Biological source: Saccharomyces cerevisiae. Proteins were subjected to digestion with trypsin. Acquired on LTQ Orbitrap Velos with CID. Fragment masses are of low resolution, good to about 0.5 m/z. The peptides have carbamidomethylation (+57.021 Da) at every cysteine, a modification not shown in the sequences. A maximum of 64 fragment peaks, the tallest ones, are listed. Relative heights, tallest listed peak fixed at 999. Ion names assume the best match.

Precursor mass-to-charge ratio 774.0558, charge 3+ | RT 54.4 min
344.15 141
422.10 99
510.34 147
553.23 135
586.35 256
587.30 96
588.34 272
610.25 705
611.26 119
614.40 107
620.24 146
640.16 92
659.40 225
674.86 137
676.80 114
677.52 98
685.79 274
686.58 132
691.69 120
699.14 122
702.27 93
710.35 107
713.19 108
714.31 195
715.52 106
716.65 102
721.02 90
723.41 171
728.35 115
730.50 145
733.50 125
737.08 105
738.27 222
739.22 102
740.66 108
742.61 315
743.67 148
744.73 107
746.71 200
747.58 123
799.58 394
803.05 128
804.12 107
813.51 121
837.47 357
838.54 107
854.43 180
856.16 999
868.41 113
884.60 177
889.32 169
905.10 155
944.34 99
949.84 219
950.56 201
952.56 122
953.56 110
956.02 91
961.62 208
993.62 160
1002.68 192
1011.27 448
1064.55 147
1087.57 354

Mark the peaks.
y3 +SCR 422.10, y4 +M 553.23, y5 +G 610.25, y6 +I 723.41, y7 +N 837.47, y8 +I 950.56, y15(2+) 854.43, y16(2+) +T 905.10, y17(2+) +L 961.62, y18(2+) +V 1011.27, b13(2+) 742.61, b14(2+) +N 799.58, b15(2+) +I 856.16, b16(2+) +G 884.60, b18(2+) +MS 993.62, y5 13C 611.26, y7 13C 838.54

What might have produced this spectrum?
IWVLTGDRQETAINIGMSCR
P(correct): 99%

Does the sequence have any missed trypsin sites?
n = 1; after R8.

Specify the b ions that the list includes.
b13, b14, b15, b16 and b18.

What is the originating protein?
Phospholipid-transporting ATPase DRS2 (DRS2, P39524), residues 831 to 850.